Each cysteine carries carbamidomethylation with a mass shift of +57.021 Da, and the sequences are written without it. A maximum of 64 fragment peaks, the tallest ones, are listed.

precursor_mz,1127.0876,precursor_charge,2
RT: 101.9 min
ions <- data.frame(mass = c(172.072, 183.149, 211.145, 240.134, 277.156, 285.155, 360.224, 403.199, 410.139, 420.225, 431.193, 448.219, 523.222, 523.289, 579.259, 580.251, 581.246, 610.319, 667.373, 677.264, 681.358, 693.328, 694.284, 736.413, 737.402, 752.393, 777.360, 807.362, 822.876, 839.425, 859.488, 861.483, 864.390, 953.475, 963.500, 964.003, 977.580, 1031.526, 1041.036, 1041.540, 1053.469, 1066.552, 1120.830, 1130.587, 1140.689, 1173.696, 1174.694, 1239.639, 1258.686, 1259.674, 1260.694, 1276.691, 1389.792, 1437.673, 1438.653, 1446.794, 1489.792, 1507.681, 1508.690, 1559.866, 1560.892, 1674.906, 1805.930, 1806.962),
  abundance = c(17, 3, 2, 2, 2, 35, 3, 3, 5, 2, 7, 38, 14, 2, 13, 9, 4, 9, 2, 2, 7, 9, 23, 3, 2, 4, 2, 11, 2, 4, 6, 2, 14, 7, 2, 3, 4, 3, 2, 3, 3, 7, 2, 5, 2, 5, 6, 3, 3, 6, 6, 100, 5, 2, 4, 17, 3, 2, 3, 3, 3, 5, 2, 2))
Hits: {"[Carbamyl]-QIYMDLGIPILNSAASYNVK": "99%"}
Elemental formula: C101H161N25O31S
Intensity explained: 72%
Bonds covered: 16 of 19
Neutral mass: 2252.161 Da
Ions assigned:
| m/z | ion |
|---|---|
| 360.224 | y_3+ |
| 523.289 | y_4+ |
| 610.319 | y_5+ |
| 681.358 | y_6+ |
| 752.393 | y_7+ |
| 839.425 | y_8+ |
| 953.475 | y_9+ |
| 1066.552 | y_10+ |
| 1276.691 | y_12+ |
| 1446.794 | y_14+ |
| 1559.866 | y_15+ |
| 1674.906 | y_16+ |
| 1805.930 | y_17+ |
| 172.072 | b_1+ |
| 285.155 | b_2+ |
| 448.219 | b_3+ |
| 579.259 | b_4+ |
| 694.284 | b_5+ |
| 864.390 | b_7+ |
| 1258.686 | y_12-H2O+ |
| 431.193 | b_3-NH3+ |
| 677.264 | b_5-NH3+ |
| 420.225 | a_3+ |
| 183.149 | int. IP-CO |
| 211.145 | int. IP |
| 277.156 | int. IY |
| 410.139 | int. YMD |
| 523.222 | int. IYMD |

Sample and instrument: Sample from Homo sapiens. The sample: strain: U2OS; treatment: hydroxyurea; time: 24 h; extract: His10-SUMO-2 conjugate purification (denaturing). Proteolytic enzyme: trypsin. Fragmentation type: HCD.